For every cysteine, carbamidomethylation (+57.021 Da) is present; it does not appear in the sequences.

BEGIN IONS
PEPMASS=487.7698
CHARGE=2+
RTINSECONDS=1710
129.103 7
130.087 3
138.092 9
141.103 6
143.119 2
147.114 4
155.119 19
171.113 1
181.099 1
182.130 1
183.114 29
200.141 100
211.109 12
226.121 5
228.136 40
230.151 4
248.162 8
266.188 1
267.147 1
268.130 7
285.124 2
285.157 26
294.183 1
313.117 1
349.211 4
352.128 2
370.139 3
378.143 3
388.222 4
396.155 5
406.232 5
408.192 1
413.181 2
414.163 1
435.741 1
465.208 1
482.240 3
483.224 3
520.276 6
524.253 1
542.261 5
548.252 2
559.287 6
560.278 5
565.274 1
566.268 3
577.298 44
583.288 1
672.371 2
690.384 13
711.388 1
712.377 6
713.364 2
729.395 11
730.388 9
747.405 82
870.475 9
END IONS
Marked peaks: a_2 200.141, y_8 747.405, y_6 577.298, b_2 228.136, b_3 285.157, y_7 690.384, b_2-NH3 211.109, y_8-H2O 729.395, y_2 248.162, y_1-H2O 129.103, b_3-NH3 268.130, y_6-H2O 559.287, y_5 520.276, y_4 406.232, y_3 349.211, y_2-H2O 230.151, y_1 147.114, y_4-H2O 388.222, y_1-NH3 130.087, y_7-H2O 672.371, LG-CO internal 143.119, b_3-H2O 267.147, LG internal 171.113
Peptide call: NLGIGNGTTK
Conf.: high
Runners-up: none
PTMs: none
Elemental formula: C40H71N13O15
Calculated monoisotopic mass: 973.5193 Da
Precursor mass error: +5.9 ppm
Cleavages seen: 8 of 9
Protein: Phosphatidylinositol-binding clathrin assembly protein (PICALM, Q13492)
Location: 550-559
Protein's organism: Homo sapiens
Neutral mass: 973.525 Da
Order taken from the database: N1-L2

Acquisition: Sample species: Homo sapiens. Ions fragmented via HCD.